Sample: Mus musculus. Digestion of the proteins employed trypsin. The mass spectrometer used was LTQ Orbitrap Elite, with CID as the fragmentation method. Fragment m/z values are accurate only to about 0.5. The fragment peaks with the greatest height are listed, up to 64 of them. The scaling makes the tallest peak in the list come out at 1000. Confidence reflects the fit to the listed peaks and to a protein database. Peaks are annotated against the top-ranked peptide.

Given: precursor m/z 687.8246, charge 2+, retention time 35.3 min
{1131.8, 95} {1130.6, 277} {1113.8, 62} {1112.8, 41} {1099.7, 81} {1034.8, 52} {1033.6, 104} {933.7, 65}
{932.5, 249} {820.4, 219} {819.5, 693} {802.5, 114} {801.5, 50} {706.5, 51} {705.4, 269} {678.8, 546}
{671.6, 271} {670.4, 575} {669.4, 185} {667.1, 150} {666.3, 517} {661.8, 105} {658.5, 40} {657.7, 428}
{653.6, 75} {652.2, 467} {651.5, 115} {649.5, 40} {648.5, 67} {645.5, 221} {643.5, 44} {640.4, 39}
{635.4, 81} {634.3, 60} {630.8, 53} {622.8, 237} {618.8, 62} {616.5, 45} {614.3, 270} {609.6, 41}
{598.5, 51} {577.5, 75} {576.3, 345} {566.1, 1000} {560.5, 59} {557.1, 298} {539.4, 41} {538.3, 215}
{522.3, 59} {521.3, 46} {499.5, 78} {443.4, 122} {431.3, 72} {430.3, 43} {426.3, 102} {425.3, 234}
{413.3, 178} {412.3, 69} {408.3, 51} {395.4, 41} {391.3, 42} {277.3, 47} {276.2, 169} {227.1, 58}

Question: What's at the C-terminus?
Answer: Arginine [R].

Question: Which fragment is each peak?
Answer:
276.2 y2 +TR
413.3 y3 +H
576.3 y4 +Y
705.4 y5 +E
819.5 y6 +N
932.5 y7 +L
1033.6 y8 +T
1130.6 y9 +P
566.1 y9++
622.8 y10++ +N
443.4 b4
670.4 b6 +LN
395.4 y3-H2O
801.5 y6-H2O
1112.8 y9-H2O
227.1 b2-H2O
425.3 b4-H2O
538.3 b5-H2O
678.8 precursor-H2O++
671.6 b6 M+1
706.5 y5 M+1
820.4 y6 M+1
933.7 y7 M+1
1131.8 y9 M+1

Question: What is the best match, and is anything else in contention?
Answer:
#1 [Carbamyl]-SNPTLNEYHTR [90%]

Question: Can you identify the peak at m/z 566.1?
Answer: The m/z 566.1 peak is y9++, meaning the last 9 residues (PTLNEYHTR), charge 2+.

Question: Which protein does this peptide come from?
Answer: Apolipoprotein A-I (Apoa1, Q00623), residues 206 to 216.

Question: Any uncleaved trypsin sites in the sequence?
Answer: Missed sites: 0.